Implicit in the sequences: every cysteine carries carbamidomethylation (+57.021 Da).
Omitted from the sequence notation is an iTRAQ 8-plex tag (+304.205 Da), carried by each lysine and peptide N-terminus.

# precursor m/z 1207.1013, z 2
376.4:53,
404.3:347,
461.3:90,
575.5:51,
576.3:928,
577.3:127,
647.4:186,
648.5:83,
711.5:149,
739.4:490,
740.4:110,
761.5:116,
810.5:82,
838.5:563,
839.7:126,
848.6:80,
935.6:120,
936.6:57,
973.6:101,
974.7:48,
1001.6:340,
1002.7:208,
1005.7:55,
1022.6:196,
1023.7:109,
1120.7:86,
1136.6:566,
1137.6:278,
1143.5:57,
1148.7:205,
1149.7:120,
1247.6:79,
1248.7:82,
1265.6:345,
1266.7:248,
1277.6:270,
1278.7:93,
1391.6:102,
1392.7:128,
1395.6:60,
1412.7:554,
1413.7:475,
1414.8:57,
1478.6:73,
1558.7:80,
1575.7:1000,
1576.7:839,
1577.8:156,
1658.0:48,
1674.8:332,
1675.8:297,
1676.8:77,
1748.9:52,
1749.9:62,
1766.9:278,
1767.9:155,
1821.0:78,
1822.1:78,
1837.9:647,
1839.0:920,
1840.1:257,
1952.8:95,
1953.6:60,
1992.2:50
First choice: VGDYVYFENSSSNPYLVR, near certain
Modified residues: only the fixed ones | Elemental formula: C103[13C]7H161N26[15N]O34 | Precursor mass error: -1.0 ppm | Intensity explained: 85% | Bond coverage: 13 of 17 | Protein match: Metastasis-associated gene family, member 2 (Mta2, B2GV01) | Position in protein: 8-25 | Neutral mass: 2412.188 Da | Residues the ladder does not order: P14-R18
Assigned peaks: 647.4: y5 | 761.5: y6 | 848.6: y7 | 935.6: y8 | 1022.6: y9 | 1136.6: y10 | 1265.6: y11 | 1412.7: y12 | 1575.7: y13 | 1674.8: y14 | 1837.9: y15 | 404.3: b1 | 461.3: b2 | 576.3: b3 | 739.4: b4 | 838.5: b5 | 1001.6: b6 | 1148.7: b7 | 1277.6: b8 | 1478.6: b10 | 1766.9: b13 | 1247.6: y11-H2O | 1248.7: y11-NH3 | 1395.6: y12-NH3 | 1558.7: y13-NH3 | 1821.0: y15-NH3 | 1748.9: b13-H2O | 1749.9: b13-NH3 | 376.4: a1 | 711.5: a4 | 810.5: a5 | 973.6: a6 | 1120.7: a7 | 577.3: b3 iso1 | 648.5: y5 iso1 | 740.4: b4 iso1 | 839.7: b5 iso1 | 936.6: y8 iso1 | 1002.7: b6 iso1 | 1023.7: y9 iso1 | 1137.6: y10 iso1 | 1149.7: b7 iso1 | 1266.7: y11 iso1 | 1278.7: b8 iso1 | 1413.7: y12 iso1 | 1576.7: y13 iso1 | 1675.8: y14 iso1 | 1767.9: b13 iso1 | 1822.1: y15-NH3 iso1

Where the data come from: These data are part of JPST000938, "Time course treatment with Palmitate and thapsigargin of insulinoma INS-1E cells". Sample: Rattus rattus. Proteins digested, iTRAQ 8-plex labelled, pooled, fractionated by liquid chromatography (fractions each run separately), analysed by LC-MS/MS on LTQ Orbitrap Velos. Experimental condition: material: INS-1E insulinoma cells; strain: INS-1E. Digested with trypsin. Tandem mass spectra were obtained on LTQ Orbitrap Velos by means of CID fragmentation. MS2 resolution: low (0.5 m/z tolerance).